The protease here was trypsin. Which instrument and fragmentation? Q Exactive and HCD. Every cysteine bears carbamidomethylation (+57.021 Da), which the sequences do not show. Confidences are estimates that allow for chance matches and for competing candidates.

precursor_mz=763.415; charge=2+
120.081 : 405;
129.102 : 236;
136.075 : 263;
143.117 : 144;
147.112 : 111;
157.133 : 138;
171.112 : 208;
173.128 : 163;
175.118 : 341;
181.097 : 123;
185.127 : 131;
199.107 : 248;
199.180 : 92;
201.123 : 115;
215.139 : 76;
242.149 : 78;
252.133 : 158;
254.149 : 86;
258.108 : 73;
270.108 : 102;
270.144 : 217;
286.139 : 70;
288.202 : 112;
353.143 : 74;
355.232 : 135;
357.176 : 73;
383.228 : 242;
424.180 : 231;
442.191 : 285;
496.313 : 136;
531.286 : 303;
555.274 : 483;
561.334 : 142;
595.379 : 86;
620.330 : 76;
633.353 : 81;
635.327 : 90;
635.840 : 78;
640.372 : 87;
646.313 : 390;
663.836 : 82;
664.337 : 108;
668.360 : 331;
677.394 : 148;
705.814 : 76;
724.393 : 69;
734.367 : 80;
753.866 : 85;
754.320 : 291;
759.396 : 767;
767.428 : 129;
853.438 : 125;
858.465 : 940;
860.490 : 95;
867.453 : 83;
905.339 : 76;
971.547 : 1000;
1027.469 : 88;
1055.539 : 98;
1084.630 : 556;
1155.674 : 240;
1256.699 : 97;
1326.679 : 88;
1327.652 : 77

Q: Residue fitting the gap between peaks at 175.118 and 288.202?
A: The gap comes to 113.084. The residue that fits is leucine or isoleucine (L/I), residue mass 113.084.

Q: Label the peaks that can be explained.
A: 971.55 [y8]; 858.47 [y7]; 759.40 [y6]; 1084.63 [y9]; 555.27 [b6]; 646.31 [y5]; 175.12 [y1]; 668.36 [b7]; 531.29 [y4]; 442.19 [b5]; 199.11 [internal PT]; 383.23 [internal PTAL]; 1155.67 [y10]; 424.18 [b5-H2O]; 270.14 [internal PTA]; 171.11 [internal PT-CO]; 252.13 [internal PTA-H2O]; 677.39 [y12^2]; 157.13 [internal AL-CO]; 496.31 [internal PTALL]; 185.13 [internal AL]; 767.43 [b8]; 181.10 [internal PT-H2O]; 288.20 [y2]; 270.11 [b3]; 595.38 [internal PTALLV]; 353.14 [b4-H2O]; 357.18 [internal NEL]

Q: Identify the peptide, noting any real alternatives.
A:
1. GDPTALLVIDNELR, 99%

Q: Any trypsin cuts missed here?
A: None were missed.

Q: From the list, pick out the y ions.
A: y1, y2, y4, y5, y6, y7, y8, y9, y10 and y12.

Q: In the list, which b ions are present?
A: b3, b5, b6, b7 and b8.